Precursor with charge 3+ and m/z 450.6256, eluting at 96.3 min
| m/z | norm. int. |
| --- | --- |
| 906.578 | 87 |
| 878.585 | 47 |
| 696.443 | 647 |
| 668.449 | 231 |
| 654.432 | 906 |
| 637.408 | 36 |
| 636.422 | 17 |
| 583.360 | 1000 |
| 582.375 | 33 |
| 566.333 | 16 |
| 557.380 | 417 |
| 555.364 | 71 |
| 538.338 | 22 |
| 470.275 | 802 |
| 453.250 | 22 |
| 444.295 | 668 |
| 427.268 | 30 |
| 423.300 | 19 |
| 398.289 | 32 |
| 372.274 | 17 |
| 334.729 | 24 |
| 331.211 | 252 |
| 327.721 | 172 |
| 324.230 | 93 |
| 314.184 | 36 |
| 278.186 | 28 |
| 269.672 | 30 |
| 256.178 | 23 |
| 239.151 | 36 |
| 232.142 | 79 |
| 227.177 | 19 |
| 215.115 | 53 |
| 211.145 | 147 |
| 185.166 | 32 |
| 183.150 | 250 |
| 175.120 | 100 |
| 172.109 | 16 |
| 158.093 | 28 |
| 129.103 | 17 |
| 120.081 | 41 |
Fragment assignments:
| m/z | ion |
|---|---|
| 120.081 | b2-NH3^2+ |
| 158.093 | y1-NH3 |
| 175.120 | y1 |
| 183.150 | internal LP-CO |
| 211.145 | internal LP |
| 215.115 | y2-NH3 |
| 227.177 | internal LL |
| 232.142 | y2 |
| 239.151 | b2-NH3 |
| 256.178 | b2 |
| 314.184 | y3-NH3 |
| 324.230 | internal LLP |
| 327.721 | y6^2+ |
| 331.211 | y3 |
| 423.300 | internal PLLV |
| 427.268 | y4-NH3 |
| 444.295 | y4 |
| 453.250 | b4-NH3 |
| 470.275 | b4 |
| 555.364 | a5 |
| 557.380 | y5 |
| 566.333 | b5-NH3 |
| 583.360 | b5 |
| 637.408 | y6-NH3 |
| 654.432 | y6 |
| 668.449 | a6 |
| 696.443 | b6 |
| 878.585 | a8 |
| 906.578 | b8 |
Top hit: VRVDLLPLLVGR
Assignment confidence: 0.99
Lower-ranked matches: -
Mods: none
Monoisotopic mass: 1348.8555 Da
Error: -0.4 ppm
Share of listed intensity explained: 96%
Bond coverage: 9 of 11

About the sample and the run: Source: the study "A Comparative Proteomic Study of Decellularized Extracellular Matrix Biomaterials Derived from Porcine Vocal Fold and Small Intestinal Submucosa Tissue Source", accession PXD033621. The analysed material came from Sus scrofa. Experimental condition: material: vocal fold; treatment: decellularized. The enzyme used for digestion was trypsin. What were the spectra measured on? Orbitrap Fusion.